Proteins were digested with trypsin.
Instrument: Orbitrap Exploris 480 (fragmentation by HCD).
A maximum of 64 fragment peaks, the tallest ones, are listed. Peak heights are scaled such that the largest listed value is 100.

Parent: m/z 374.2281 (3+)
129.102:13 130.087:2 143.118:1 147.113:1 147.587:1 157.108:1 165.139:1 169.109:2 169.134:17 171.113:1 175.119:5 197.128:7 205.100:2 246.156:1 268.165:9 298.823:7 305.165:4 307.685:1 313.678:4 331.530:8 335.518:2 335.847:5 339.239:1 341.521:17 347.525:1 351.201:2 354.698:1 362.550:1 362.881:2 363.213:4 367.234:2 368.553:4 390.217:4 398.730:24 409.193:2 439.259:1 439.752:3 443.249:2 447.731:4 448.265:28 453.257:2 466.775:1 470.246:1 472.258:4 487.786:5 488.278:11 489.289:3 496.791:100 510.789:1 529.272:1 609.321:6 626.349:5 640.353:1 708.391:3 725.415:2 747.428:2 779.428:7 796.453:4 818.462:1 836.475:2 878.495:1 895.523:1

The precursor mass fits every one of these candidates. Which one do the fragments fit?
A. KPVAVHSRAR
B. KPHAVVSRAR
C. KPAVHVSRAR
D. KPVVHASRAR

The answer is KPVAVHSRAR, option A. Match counts for b and y ions: 12 for A, 7 for B, 8 for C and 8 for D.

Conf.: 99%
Matched peaks:
int. VA-CO: 143.12
y1-H2O: 157.11
int. PV-CO: 169.13
int. VA: 171.11
y1: 175.12
int. PV: 197.13
y2: 246.16
int. PVA: 268.17
y5-NH3 2+: 305.17
y5 2+: 313.68
y9 3+: 331.53
y6-NH3 2+: 354.70
y6 2+: 363.21
int. PVAV: 367.23
p-NH3 3+: 368.55
y7-NH3 2+: 390.22
y7 2+: 398.73
y8-H2O 2+: 439.26
y8-NH3 2+: 439.75
y8 2+: 448.27
y4-NH3: 472.26
y9-H2O 2+: 487.79
y9-NH3 2+: 488.28
y4: 489.29
y9 2+: 496.79
y5-NH3: 609.32
y5: 626.35
y6-NH3: 708.39
y6: 725.42
y7-NH3: 779.43
y7: 796.45
y8-NH3: 878.50
y8: 895.52